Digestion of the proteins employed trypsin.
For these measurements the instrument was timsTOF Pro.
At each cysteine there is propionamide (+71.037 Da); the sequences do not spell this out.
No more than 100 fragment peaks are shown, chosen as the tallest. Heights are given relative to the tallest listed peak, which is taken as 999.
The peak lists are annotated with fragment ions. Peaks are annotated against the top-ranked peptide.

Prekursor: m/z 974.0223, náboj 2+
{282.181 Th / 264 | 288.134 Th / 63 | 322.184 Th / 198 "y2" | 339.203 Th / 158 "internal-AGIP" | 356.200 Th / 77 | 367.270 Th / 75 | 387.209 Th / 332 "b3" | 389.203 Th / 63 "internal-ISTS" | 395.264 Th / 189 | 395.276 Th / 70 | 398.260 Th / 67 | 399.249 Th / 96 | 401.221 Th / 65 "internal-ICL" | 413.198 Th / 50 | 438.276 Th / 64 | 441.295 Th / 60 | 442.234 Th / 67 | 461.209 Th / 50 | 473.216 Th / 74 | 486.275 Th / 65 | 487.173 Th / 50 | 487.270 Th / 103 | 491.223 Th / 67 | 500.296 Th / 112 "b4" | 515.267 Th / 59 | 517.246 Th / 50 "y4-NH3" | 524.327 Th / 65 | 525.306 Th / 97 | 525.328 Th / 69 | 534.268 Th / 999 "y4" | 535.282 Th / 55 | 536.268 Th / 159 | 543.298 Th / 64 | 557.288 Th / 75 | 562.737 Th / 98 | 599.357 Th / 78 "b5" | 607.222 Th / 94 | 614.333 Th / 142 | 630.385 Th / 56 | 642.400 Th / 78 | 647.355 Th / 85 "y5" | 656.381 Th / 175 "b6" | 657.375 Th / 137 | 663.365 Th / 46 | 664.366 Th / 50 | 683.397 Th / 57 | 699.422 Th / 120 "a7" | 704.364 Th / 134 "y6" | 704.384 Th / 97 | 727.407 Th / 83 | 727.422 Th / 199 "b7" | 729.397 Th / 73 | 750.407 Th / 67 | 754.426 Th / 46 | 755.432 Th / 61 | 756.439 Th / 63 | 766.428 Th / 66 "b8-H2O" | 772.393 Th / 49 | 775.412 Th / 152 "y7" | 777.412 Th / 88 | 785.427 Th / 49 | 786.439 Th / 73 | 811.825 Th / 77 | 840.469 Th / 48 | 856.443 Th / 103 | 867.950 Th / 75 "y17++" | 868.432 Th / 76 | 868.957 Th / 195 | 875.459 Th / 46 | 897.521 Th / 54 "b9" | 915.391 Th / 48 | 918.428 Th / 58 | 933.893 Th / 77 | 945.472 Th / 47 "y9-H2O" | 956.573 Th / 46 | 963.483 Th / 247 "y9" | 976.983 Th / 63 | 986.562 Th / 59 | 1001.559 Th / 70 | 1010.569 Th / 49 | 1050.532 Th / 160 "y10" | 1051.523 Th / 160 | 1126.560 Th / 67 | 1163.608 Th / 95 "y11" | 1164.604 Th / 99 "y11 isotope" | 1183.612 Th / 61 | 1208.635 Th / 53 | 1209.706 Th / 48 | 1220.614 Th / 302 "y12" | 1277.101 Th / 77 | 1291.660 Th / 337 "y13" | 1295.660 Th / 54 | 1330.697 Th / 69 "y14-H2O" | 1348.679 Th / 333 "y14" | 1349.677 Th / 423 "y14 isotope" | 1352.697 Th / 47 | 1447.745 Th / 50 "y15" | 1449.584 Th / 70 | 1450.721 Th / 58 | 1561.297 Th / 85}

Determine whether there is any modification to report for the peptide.
Nope.

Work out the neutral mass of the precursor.
Using (m/z − 1.00728) × 2, the mass is 1946.030 Da.

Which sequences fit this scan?
VICLVGAGISTSAGIPDFR
Assignment confidence: 99%

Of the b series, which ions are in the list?
b3, b4, b5, b6, b7 and b9.

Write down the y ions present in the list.
y2, y4, y5, y6, y7, y9, y10, y11, y12, y13, y14, y15 and y17.

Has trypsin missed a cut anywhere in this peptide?
Count: 0.